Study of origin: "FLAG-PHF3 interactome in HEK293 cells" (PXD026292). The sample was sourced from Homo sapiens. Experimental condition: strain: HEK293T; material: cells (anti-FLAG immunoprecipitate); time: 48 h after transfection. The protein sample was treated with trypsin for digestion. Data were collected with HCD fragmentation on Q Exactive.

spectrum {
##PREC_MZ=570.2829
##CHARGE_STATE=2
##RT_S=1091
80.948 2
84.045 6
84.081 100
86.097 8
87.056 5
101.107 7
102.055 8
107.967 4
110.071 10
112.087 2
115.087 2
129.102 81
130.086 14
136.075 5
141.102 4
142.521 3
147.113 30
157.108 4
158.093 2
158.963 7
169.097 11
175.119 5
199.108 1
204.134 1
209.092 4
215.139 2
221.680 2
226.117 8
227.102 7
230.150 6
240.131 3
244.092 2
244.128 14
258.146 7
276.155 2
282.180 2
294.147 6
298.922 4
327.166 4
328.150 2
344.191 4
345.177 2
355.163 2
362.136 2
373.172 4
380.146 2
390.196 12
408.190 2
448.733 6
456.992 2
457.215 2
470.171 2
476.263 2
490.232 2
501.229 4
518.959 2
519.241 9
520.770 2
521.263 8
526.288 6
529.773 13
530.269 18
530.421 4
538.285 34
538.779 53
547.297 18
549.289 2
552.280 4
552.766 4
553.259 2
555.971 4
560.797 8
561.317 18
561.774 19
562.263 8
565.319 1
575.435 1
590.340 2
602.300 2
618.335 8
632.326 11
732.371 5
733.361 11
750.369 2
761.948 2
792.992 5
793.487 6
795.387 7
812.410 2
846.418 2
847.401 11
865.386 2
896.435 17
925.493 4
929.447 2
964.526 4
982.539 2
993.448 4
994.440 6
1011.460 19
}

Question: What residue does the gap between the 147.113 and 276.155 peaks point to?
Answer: The gap comes to 129.042. The residue that fits is glutamate (E), residue mass 129.043.

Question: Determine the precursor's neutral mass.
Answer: M = (m/z − 1.00728) × 2 = 1138.551 Da.

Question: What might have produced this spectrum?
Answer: KDTYIENEK - confident

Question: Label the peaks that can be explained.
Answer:
84.08,imm. K-NH3
129.10,y_1-H2O
147.11,y_1
1011.46,y_8
561.77,prec-NH3^2
896.44,y_7
130.09,y_1-NH3
244.13,b_2
390.20,y_3
632.33,y_5
519.24,y_4
226.12,b_2-H2O
102.06,imm. E
86.10,imm. L/I
101.11,a_1
227.10,b_2-NH3
258.15,y_2-H2O
795.39,y_6
84.05,imm. E-H2O
994.44,y_8-NH3
136.08,imm. Y
87.06,imm. N
501.23,y_4-H2O
993.45,b_8
327.17,b_3-H2O
373.17,y_3-NH3
750.37,b_6
345.18,b_3
362.14,int DTY-H2O
328.15,b_3-NH3
380.15,int DTY
490.23,b_4-H2O
276.16,y_2